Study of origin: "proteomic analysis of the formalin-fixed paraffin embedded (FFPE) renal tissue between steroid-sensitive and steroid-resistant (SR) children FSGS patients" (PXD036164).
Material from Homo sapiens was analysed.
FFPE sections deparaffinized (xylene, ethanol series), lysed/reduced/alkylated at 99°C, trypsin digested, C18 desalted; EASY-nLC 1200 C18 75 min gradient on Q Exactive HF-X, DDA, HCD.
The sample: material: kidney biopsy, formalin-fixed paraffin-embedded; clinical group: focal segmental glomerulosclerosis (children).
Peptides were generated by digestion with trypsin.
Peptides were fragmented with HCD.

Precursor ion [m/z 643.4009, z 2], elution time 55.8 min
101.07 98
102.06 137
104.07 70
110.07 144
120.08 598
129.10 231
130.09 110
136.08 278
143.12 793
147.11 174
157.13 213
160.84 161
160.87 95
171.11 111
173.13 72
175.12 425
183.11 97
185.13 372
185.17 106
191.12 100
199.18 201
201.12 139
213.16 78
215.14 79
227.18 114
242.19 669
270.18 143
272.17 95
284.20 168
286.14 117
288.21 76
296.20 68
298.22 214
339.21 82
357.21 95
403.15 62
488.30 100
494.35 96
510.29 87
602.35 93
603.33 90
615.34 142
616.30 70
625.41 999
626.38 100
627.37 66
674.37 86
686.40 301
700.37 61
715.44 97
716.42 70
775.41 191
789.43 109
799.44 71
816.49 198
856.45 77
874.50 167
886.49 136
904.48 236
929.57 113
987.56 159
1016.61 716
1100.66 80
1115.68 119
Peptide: [Carbamidomethyl]-LVSLTLNLVTR - moderate, 80%; other - very weak, 20%
Interpreted peaks:
175.12  y1
602.35  y5
715.44  y6
816.49  y7
929.57  y8
1016.61  y9
1115.68  y10
171.11  b1
270.18  b2
357.21  b3
339.21  b3-18
143.12  a1
242.19  a2